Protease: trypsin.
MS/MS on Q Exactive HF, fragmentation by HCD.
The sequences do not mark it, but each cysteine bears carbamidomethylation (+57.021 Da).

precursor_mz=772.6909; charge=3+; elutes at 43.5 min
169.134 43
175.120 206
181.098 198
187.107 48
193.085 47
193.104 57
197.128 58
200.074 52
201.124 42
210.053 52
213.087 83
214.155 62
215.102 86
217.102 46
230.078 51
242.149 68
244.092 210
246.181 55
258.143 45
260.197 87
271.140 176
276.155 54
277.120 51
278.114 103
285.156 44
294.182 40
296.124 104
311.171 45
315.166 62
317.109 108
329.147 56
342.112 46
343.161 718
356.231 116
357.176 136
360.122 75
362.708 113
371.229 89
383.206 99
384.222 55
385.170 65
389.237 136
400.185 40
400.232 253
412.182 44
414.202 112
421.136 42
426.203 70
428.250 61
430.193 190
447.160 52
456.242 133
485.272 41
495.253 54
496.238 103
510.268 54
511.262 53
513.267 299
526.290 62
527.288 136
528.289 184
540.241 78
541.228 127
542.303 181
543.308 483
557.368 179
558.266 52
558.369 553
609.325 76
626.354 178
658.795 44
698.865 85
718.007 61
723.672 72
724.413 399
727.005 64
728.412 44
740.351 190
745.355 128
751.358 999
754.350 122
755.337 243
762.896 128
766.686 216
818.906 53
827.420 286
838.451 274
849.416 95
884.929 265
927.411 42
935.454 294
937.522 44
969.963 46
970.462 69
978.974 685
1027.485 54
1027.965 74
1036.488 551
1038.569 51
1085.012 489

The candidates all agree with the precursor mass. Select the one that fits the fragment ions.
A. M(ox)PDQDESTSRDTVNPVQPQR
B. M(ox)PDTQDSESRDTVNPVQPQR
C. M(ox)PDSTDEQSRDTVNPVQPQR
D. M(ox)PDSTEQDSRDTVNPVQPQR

C, which is M(ox)PDSTDEQSRDTVNPVQPQR.

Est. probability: 99%
Ions assigned: 751.358 prec-CH4SO^3, 978.974 y17^2, 1036.488 y18^2, 1085.012 y19^2, 724.413 y6, 935.454 y16^2, 827.420 y14^2, 838.451 y7, 884.929 y15^2, 400.232 y3, 766.686 prec-H2O^3, 175.120 y1, 181.098 b2-CH4SO, 430.193 internal-DTVN, 528.289 y4, 762.896 y13^2, 362.708 y6^2, 296.124 b3-CH4SO, 383.206 y3-NH3, 698.865 y12^2, 360.122 b3, 1027.965 y18-NH3^2, 723.672 y19^3, 970.462 y17-NH3^2, 315.166 internal-TVN, 1027.485 y18-H2O^2, 511.262 y4-NH3, 818.906 y14-NH3^2, 447.160 b4, 1038.569 y9, 342.112 b3-H2O, 969.963 y17-H2O^2, 217.102 a2, 311.171 internal-VNP, 937.522 y8